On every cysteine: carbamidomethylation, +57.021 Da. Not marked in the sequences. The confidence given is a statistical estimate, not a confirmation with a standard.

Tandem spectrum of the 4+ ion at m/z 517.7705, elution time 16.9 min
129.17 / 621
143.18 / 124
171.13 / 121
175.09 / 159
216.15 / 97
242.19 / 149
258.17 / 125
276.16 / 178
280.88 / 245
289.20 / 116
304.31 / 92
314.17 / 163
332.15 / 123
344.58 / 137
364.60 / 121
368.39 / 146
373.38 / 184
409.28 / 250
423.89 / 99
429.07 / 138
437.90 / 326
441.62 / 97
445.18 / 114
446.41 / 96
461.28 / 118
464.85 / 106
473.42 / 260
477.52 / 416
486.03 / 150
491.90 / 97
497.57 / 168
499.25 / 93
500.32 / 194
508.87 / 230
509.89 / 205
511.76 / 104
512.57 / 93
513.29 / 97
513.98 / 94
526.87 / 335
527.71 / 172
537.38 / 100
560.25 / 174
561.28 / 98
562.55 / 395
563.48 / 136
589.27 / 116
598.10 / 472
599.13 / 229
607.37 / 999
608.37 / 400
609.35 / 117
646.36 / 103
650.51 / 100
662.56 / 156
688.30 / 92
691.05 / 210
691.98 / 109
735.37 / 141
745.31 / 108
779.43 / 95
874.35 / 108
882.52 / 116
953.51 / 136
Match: GHHLDQGEAAVAFKPTPHR
Confidence: confident
Modified residues: none
Error: +6.3 ppm
Matched intensity: 54%
Backbone bonds with an ion: 14 of 18
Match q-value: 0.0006
Precursor neutral mass: 2067.053 Da
Order taken from the database: G1-H3, P15-T16, P17-H18
Identified fragments:
y5: 607.37
y11^2: 598.10
y8^2: 477.52
y5 iso1: 608.37
y10^2: 562.55
y9^2: 526.87
b8^2: 437.90
b9^2: 473.42
y3: 409.28
b10^2: 508.87
y13^2: 691.05
b7^2: 373.38
b5: 560.25
b3-H2O: 314.17
y1: 175.09
y12^2: 662.56
y6^2: 368.39
y6: 735.37
y8: 953.51
b3: 332.15
y7: 882.52
b4: 445.18
b7: 745.31
b8: 874.35
p-H2O^4: 513.29
b6: 688.30

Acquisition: Species of origin: Sus scrofa domesticus. Conditions of this sample: strain: Duroc; material: seminal plasma extracellular vesicles; method: nano-LC C18, Orbitrap Fusion Lumos, positive mode, data-dependent acquisition. Protease: trypsin. Precursors were fragmented using HCD. Fragment masses are of low resolution, good to about 0.5 m/z.